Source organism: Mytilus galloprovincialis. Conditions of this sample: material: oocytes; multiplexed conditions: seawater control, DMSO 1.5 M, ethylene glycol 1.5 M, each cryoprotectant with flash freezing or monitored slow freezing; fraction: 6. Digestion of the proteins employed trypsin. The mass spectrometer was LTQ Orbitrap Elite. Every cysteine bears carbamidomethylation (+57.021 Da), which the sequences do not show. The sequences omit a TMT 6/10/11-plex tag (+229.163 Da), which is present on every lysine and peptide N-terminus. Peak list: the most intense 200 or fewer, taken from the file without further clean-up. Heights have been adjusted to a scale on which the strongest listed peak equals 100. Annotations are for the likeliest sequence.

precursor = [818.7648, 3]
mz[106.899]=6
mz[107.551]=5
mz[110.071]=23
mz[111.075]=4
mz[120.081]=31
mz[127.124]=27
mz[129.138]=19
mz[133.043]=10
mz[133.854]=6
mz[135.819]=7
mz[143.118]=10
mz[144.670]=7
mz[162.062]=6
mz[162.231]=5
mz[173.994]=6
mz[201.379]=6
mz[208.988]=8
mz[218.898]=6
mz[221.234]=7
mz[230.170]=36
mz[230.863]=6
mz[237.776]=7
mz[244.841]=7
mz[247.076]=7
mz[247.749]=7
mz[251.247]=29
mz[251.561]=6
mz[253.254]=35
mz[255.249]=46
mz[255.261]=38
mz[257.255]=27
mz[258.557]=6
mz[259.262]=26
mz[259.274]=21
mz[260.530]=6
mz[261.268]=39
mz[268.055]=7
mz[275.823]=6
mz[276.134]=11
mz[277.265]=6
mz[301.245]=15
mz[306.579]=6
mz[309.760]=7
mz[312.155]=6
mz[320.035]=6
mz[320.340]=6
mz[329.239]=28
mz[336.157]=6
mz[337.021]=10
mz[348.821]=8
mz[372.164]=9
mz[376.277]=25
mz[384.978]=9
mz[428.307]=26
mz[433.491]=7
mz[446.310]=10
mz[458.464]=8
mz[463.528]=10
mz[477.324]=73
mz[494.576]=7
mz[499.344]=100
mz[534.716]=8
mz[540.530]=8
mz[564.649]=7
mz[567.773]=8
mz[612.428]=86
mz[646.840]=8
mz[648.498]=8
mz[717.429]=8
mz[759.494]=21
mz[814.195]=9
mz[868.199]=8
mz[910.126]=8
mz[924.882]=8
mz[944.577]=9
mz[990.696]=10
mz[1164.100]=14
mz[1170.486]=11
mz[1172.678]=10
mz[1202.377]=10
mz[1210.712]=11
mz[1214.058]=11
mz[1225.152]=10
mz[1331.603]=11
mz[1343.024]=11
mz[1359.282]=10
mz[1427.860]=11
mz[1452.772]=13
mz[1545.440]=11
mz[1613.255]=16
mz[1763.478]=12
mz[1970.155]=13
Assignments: 376.28 y1 +K; 477.32 y2 +T; 329.24 b1 +V; 428.31 b2 +V; 499.34 b3 +A; 612.43 b4 +I; 759.49 b5 +F; 944.58 b7 +QG; 1172.68 b9 +LD; 567.77 y8-NH3^2+; 301.25 a1; 120.08 imm. F; 133.04 imm. C(cam); 230.17 cleaved tag; 127.12 tag reporter; 129.14 tag reporter
Top hit: VVAIFQGLDMDGDNCITK
Confidence in the match: confident
Modifications: only the fixed ones
Precursor mass error: +1.0 ppm
Share of listed intensity explained: 39%
Bond coverage: 9 of 17
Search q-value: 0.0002
Protein match: Sulfhydryl light chain (MGAL_10B069198, A0A8B6CHC6)
Precursor neutral mass: 2453.273 Da
Residues the ladder does not order: Q6-G7, L8-D9, M10-I16